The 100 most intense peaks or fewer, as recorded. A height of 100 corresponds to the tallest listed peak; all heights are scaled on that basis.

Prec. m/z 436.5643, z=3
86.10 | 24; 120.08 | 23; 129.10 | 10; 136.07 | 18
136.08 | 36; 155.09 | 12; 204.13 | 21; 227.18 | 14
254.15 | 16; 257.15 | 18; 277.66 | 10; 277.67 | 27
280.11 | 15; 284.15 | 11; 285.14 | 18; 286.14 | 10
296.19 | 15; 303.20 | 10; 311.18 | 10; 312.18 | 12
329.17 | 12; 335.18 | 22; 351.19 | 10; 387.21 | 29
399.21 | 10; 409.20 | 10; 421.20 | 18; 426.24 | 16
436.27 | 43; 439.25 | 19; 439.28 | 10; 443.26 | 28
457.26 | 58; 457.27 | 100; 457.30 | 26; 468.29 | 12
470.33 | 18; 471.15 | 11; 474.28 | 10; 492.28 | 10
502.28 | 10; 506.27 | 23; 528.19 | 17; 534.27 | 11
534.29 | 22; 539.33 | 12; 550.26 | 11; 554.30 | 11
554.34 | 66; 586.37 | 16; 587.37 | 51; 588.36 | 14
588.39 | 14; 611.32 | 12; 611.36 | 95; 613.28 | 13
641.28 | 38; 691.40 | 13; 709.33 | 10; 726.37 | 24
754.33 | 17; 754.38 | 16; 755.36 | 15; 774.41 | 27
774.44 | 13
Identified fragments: Imm-L/I 86.10, Imm-F 120.08, Imm-Y 136.08, y2 204.13, b2 227.18, int PGV 254.15, y6++ 277.67, y3 303.20, b3 387.21, y5 457.27, b4 534.27, y6 554.34, y7 611.36, y8 774.41
Peptide call: ILC[Carbamidomethyl]FYGPPGVGK 99%
Modifications: carbamidomethylation on C3; Theoretical neutral mass: 1306.6744 Da; Precursor error: -2.5 ppm; Bonds covered: 8 of 11; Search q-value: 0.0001; Species: Homo sapiens

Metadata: The material is from Homo sapiens. Recorded for this sample: material: induced pluripotent stem cells; strain: 32R1-P32. Proteolysis was carried out with trypsin. The peptides were measured on TripleTOF 5600.